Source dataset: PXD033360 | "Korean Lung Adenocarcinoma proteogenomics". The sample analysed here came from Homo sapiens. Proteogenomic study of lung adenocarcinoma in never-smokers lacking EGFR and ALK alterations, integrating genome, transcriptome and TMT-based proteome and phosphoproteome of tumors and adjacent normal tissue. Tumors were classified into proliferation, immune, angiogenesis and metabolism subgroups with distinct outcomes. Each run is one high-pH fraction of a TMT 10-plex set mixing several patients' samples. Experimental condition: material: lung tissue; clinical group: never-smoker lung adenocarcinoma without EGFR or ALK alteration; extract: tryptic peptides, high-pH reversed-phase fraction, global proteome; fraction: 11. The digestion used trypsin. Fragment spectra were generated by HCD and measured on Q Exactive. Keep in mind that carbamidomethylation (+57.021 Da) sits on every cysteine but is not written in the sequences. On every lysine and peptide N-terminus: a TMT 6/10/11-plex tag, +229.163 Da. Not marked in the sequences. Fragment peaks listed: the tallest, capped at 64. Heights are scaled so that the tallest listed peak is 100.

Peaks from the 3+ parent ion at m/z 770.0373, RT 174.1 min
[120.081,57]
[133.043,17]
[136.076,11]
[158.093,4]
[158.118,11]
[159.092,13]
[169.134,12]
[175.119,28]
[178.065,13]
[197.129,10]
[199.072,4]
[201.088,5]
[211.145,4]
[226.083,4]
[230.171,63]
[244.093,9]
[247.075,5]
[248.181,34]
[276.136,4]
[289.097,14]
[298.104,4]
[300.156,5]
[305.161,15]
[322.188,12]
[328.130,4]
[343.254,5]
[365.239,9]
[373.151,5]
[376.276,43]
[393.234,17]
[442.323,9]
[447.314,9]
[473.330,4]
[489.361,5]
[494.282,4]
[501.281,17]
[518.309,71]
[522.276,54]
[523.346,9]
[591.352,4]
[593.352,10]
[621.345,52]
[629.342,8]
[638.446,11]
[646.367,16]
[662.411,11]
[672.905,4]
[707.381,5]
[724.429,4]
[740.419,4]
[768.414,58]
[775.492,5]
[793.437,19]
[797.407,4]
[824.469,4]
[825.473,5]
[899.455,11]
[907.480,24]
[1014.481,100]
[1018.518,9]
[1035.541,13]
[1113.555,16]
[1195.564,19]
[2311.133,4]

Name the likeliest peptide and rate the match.
YEVFMDVCQNFQPVFR - firm, 99%

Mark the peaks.
y1 +R	175.119
y2 +F	322.188
y4 +PV	518.309
y5 +Q	646.367
y6 +F	793.437
y7 +N	907.480
y8 +Q	1035.541
y9 +C	1195.564
b1 +Y	393.234
b2 +E	522.276
b3 +V	621.345
b4 +F	768.414
b5 +M	899.455
b6 +D	1014.481
b7 +V	1113.555
y1-NH3	158.093
y2-NH3	305.161
y4-NH3	501.281
y5-NH3	629.342
y8-NH3	1018.518
a1	365.239
a2	494.282
a3	593.352
a4	740.419
int PV-CO	169.134
int PV	197.129
int MD	247.075
int FQ	276.136
int CQ	289.097
immonium F	120.081
immonium C(cam)	133.043
immonium Y	136.076
cleaved tag	230.171

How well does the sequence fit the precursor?
Referenced to the computed m/z of 770.0413, the error is -5.1 ppm.

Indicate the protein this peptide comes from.
Serine-protein kinase ATM (ATM, Q13315), residues 2817 to 2832.